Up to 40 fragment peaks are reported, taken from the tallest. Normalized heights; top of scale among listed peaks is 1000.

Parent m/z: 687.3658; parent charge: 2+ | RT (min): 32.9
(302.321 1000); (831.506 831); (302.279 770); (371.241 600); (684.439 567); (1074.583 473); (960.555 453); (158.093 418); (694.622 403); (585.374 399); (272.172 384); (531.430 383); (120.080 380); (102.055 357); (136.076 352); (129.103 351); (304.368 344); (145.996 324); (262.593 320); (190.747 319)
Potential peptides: {"NANNEFVTIVPR": "99%"}
Modified residues: none; Molecular formula: C60H96N18O19; Calculated mass: 1372.7099 Da; Share of listed intensity explained: 52%; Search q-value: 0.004
Fragment assignments: {"immonium E": 102.055, "immonium F": 120.080, "a2": 158.093, "y2": 272.172, "y3": 371.241, "y5": 585.374, "y6": 684.439, "y7": 831.506, "y8": 960.555, "y9": 1074.583}

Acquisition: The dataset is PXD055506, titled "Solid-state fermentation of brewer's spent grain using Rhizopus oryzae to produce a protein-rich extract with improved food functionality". The study covers Hordeum vulgare and Rhizopus arrhizus. Experimental condition: treatment: solid-state fermentation with Rhizopus oryzae; material: brewer's spent grain. The protease here was trypsin. The peptide ions were fragmented by HCD; the mass spectrometer was Q Exactive HF.